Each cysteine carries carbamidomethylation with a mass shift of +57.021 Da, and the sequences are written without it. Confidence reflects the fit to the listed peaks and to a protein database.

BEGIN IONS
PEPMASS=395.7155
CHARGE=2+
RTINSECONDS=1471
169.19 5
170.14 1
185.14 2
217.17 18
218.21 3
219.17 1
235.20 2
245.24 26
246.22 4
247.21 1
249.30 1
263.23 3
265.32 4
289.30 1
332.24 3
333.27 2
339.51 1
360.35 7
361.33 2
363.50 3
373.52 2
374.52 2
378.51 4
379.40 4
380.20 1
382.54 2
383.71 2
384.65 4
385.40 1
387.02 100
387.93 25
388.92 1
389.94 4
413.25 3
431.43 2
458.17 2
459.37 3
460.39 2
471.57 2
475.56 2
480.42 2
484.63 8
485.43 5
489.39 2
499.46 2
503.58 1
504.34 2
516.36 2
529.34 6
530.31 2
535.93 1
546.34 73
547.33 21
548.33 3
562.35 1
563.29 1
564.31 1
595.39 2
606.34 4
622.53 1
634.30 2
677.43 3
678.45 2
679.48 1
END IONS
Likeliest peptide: IMSVANR
Probability correct: 95%
Modified residues: none
Chemical formula: C32H59N11O10S
Error: -0.3 ppm
Intensity explained: 65%
Backbone bonds with an ion: 4 of 6
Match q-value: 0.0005
Protein match: Triple functional domain protein (Trio, Q0KL02)
Residues: 401-407
Taxon: Mus musculus
Measured neutral mass: 789.416 Da
Residues the ladder does not order: A5-R7
Peak annotations: y3 (360.35), y4 (459.37), y5 (546.34), y6 (677.43), b2 (245.24), b3 (332.24), y5-NH3 (529.34), b4-H2O (413.25), a2 (217.17), parent-H2O^2 (387.02), y3 isotope (361.33), y5-NH3 isotope (530.31), y5 isotope (547.33)

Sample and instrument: The sample was prepared from Mus musculus. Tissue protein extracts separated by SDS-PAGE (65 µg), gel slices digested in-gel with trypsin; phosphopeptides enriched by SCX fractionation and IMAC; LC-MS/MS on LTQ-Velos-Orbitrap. Experimental condition: run type: fraction series; material: brain; extract: whole proteome, in-gel tryptic digest; fraction: 2. Digestion was done with trypsin. Method used for fragmentation: CID. Fragment m/z values are accurate only to about 0.5.